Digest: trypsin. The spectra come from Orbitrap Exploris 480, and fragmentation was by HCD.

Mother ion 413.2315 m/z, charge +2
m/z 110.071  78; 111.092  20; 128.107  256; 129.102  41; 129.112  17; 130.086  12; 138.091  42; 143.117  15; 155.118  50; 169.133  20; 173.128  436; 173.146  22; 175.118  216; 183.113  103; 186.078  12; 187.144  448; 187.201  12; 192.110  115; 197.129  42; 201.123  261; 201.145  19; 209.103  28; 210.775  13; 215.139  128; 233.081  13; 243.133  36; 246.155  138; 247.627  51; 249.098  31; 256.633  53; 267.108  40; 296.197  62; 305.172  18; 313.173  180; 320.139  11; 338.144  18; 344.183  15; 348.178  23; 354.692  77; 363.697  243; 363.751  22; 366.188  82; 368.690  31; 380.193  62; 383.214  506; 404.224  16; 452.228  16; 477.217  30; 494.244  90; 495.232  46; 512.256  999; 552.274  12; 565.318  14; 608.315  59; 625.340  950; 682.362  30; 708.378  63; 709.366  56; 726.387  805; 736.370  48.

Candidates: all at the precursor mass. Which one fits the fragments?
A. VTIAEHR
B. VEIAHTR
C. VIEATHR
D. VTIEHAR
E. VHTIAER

The answer is VTIEHAR, option D.

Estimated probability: 99%
What each peak is: 110.071 (imm. H), 129.112 (imm. R), 173.128 (a2), 175.118 (y1), 183.113 (b2-H2O), 187.144 (internal TI-CO), 197.129 (internal TI-H2O), 201.123 (b2), 209.103 (internal HA), 215.139 (internal TI), 243.133 (internal IE), 246.155 (y2), 247.627 (y4-H2O++), 249.098 (internal EH-H2O), 256.633 (y4++), 267.108 (internal EH), 296.197 (b3-H2O), 313.173 (y5++), 338.144 (internal EHA), 344.183 (internal TIE), 354.692 (y6-H2O++), 363.697 (y6++), 366.188 (y3-NH3), 380.193 (internal IEH), 383.214 (y3), 404.224 (parent-H2O++), 494.244 (y4-H2O), 495.232 (y4-NH3), 512.256 (y4), 608.315 (y5-NH3), 625.340 (y5), 708.378 (y6-H2O), 709.366 (y6-NH3), 726.387 (y6)